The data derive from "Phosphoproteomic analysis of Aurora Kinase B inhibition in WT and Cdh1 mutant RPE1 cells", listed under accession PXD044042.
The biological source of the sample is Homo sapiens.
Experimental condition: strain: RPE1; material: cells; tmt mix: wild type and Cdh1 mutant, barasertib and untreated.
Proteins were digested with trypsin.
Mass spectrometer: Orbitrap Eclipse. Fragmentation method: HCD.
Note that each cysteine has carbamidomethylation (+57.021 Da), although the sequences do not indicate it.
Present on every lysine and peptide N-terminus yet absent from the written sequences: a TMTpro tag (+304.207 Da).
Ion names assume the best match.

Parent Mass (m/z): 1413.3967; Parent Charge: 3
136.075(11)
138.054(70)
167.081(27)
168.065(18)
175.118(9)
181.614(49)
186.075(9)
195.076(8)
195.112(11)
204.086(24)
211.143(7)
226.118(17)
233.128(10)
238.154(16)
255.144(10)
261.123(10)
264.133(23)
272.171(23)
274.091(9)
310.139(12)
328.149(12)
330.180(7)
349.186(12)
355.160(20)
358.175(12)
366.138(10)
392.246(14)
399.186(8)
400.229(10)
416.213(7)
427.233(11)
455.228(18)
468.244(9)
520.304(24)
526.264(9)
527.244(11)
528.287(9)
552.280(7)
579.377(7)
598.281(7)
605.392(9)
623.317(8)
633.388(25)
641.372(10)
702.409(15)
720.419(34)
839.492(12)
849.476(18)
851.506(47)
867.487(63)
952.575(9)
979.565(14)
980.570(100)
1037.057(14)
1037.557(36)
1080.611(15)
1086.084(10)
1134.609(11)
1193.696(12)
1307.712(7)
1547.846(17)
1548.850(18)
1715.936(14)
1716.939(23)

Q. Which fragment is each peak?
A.
175.118,y1
272.171,y2
400.229,y3
528.287,y4
641.372,y5
851.506,y7
979.565,y8
1080.611,y9
1193.696,y10
1547.846,y13
1715.936,y15
1037.057,y18²⁺
392.246,b1
520.304,b2
633.388,b3
720.419,b4
867.487,b5
980.570,b6
1307.712,b9
255.144,y2-NH3
702.409,b4-H2O
849.476,b5-H2O
605.392,a3
839.492,a5
952.575,a6
195.112,internal-PP
211.143,internal-LP
226.118,internal-PQ
233.128,internal-PY-CO
261.123,internal-PY
310.139,internal-PTE-H2O
328.149,internal-PTE
355.160,internal-PQE
358.175,internal-PPY
399.186,internal-PTEA
455.228,internal-PPPY
468.244,internal-PQEL
526.264,internal-PPYPA
527.244,internal-PTEAQ
552.280,internal-PPPPY
598.281,internal-PTEAQA
623.317,internal-PPPYPA
136.075,immonium Y
1548.850,y13 M+1
1716.939,y15 M+1

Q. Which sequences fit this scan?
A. SQLSFLPTEAQAQVS[+79.9663]PPPPYPAPQELTQPLLQQPR (confidence 0.95)